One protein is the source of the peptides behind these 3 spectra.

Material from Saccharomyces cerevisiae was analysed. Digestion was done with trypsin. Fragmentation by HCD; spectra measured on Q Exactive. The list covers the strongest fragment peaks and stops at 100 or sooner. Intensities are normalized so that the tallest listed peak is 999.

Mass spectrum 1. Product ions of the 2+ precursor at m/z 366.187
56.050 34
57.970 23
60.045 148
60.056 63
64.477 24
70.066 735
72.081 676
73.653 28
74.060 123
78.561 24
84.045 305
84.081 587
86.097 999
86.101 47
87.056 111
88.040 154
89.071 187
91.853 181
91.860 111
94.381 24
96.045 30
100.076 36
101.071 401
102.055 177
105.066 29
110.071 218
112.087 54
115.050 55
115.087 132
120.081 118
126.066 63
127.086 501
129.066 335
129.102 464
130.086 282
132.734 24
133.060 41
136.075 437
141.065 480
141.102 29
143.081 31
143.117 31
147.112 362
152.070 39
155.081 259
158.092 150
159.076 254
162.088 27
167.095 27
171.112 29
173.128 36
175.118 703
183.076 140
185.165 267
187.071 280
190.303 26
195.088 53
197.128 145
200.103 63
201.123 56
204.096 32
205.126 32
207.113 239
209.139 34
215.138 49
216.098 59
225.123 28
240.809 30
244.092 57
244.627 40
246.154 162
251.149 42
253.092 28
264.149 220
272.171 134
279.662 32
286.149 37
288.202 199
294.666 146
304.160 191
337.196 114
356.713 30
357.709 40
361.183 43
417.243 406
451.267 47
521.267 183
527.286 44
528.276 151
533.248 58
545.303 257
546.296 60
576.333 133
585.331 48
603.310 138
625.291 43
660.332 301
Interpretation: AGGEEIR
ID confidence: 99%
Matched peaks:
m/z 175.118: y1+
m/z 288.202: y2+
m/z 417.243: y3+
m/z 546.296: y4+
m/z 603.310: y5+
m/z 660.332: y6+
m/z 129.066: b2+
m/z 528.276: y4-H2O+
m/z 101.071: a2+
m/z 158.092: a3+
m/z 244.092: internal GGE
m/z 84.045: immonium E-H2O
m/z 86.097: immonium L/I
m/z 102.055: immonium E
m/z 112.087: immonium R-NH3

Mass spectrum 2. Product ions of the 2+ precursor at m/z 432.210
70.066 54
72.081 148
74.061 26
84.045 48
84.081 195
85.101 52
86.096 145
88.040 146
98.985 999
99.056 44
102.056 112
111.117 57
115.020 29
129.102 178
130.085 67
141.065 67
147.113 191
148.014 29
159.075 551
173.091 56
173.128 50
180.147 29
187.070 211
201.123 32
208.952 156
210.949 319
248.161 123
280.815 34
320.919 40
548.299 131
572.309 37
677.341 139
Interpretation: DAENSVTK
ID confidence: 95%
Matched peaks:
m/z 147.113: y1+
m/z 248.161: y2+
m/z 548.299: y5+
m/z 677.341: y6+
m/z 187.070: b2+
m/z 129.102: y1-H2O+
m/z 130.085: y1-NH3+
m/z 88.040: a1+
m/z 159.075: a2+
m/z 72.081: immonium V
m/z 74.061: immonium T
m/z 84.045: immonium E-H2O
m/z 84.081: immonium K-NH3
m/z 102.056: immonium E

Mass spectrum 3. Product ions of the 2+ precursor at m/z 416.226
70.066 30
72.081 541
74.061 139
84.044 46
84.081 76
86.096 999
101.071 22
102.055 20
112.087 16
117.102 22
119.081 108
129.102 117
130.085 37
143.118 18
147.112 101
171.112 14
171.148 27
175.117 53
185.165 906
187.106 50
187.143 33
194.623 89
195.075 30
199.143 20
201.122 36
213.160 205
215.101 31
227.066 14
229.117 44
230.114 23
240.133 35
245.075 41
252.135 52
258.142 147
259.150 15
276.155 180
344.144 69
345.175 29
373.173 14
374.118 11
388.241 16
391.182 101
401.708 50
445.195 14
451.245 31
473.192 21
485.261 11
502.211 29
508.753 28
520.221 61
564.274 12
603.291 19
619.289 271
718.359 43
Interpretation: LVVEDEK
ID confidence: 99%
Matched peaks:
m/z 147.112: y1+
m/z 276.155: y2+
m/z 391.182: y3+
m/z 520.221: y4+
m/z 619.289: y5+
m/z 718.359: y6+
m/z 213.160: b2+
m/z 129.102: y1-H2O+
m/z 130.085: y1-NH3+
m/z 258.142: y2-H2O+
m/z 373.173: y3-H2O+
m/z 502.211: y4-H2O+
m/z 185.165: a2+
m/z 171.148: internal VV-CO
m/z 199.143: internal VV
m/z 201.122: internal VE-CO
m/z 227.066: internal ED-H2O
m/z 229.117: internal VE
m/z 245.075: internal ED
m/z 344.144: internal VED
m/z 374.118: internal EDE
m/z 72.081: immonium V
m/z 84.044: immonium E-H2O
m/z 84.081: immonium K-NH3
m/z 86.096: immonium L/I
m/z 102.055: immonium E

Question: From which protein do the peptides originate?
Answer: Protein SCP160 (SCP160, P06105).

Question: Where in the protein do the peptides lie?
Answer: LVVEDEK (264-270), AGGEEIR (891-897), DAENSVTK (935-942).

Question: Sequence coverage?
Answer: covered=22; length=1222 residues; coverage=2%